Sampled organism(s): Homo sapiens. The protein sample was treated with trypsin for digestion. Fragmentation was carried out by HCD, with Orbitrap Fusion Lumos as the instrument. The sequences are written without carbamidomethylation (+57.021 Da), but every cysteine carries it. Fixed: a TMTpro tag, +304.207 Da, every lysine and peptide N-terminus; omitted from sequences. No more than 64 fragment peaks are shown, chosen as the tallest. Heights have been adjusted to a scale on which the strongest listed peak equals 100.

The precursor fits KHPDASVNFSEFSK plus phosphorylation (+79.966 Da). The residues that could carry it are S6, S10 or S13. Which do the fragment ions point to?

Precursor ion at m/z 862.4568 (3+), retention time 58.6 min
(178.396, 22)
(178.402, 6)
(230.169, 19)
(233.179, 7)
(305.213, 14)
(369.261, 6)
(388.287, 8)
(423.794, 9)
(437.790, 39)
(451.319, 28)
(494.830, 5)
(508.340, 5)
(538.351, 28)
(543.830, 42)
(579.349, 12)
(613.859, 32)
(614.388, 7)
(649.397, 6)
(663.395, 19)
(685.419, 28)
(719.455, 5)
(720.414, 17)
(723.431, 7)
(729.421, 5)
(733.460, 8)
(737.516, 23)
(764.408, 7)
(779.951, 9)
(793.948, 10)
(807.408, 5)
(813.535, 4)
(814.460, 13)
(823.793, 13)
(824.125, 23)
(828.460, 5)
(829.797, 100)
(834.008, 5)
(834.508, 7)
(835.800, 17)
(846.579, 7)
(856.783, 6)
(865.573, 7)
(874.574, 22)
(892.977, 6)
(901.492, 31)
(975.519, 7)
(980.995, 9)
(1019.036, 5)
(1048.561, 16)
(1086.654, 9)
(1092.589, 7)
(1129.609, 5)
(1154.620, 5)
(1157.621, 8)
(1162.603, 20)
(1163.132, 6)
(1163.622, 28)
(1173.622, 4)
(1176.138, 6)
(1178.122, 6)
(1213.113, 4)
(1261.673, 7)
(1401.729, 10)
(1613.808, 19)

What is seen for y_5 at 901.492, y_6 at 1048.561 and y_7 at 1162.603 fits S6 and does not fit S10. Fits S6, not S13: y_2 at 538.351, y_3 at 685.419 and y_5 at 901.492. The peptide is KHPDAS(+79.97)VNFSEFSK, with the modification on S6.

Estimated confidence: very strong
Ions assigned:
m/z 451.319: y_1
m/z 538.351: y_2
m/z 685.419: y_3
m/z 814.460: y_4
m/z 901.492: y_5
m/z 1048.561: y_6
m/z 1162.603: y_7
m/z 1261.673: y_8
m/z 737.516: b_1
m/z 369.261: b_1(2+)
m/z 874.574: b_2
m/z 437.790: b_2(2+)
m/z 1086.654: b_4
m/z 543.830: b_4(2+)
m/z 579.349: b_5(2+)
m/z 1401.729: y_10-H3PO4
m/z 1613.808: y_12-H3PO4
m/z 807.408: y_12-H3PO4(2+)
m/z 613.859: b_6-H3PO4(2+)
m/z 663.395: b_7-H3PO4(2+)
m/z 720.414: b_8-H3PO4(2+)
m/z 793.948: b_9-H3PO4(2+)
m/z 975.519: b_12-H3PO4(2+)
m/z 1019.036: b_13-H3PO4(2+)
m/z 846.579: a_2
m/z 829.797: precursor-H3PO4(3+)
m/z 856.783: precursor-NH3(3+)
m/z 305.213: cleaved tag